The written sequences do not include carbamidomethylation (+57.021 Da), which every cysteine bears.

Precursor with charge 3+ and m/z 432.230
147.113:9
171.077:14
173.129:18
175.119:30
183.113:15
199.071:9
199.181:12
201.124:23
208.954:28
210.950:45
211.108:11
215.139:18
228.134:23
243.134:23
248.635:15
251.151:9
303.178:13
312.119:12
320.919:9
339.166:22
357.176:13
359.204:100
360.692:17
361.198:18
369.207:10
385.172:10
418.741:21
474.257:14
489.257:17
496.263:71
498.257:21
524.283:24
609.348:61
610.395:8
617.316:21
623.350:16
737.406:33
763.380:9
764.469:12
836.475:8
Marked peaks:
y1: 175.119
y3: 359.204
y4: 496.263
y4²⁺: 248.635
y5: 609.348
y6: 737.406
y6²⁺: 369.207
y7: 836.475
y7²⁺: 418.741
y6-NH3²⁺: 360.692
y8-H2O²⁺: 474.257
b2-H2O: 199.071
internal SL-CO: 173.129
internal SL-H2O: 183.113
internal SL: 201.124
internal LE-CO: 215.139
internal VQ: 228.134
internal LE: 243.134
internal IH: 251.151
internal EVQ-H2O: 339.166
internal EVQ: 357.176
Proposed sequence: ESLEVQIHPSR
Posterior probability: 0.99
Close rivals: none
Mods: none; Formula: C55H91N17O19; Calculated monoisotopic mass: 1293.6677 Da; Explained intensity: 64%; Residues whose order the peaks leave open: E1-E4, P9-S10

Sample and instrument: The sample was obtained from Mus musculus. Recorded for this sample: material: soleus muscle fiber sarcoplasm, laser-microdissected; extract: tryptic digest. Protein cleavage by trypsin. Acquisition instrument: Q Exactive.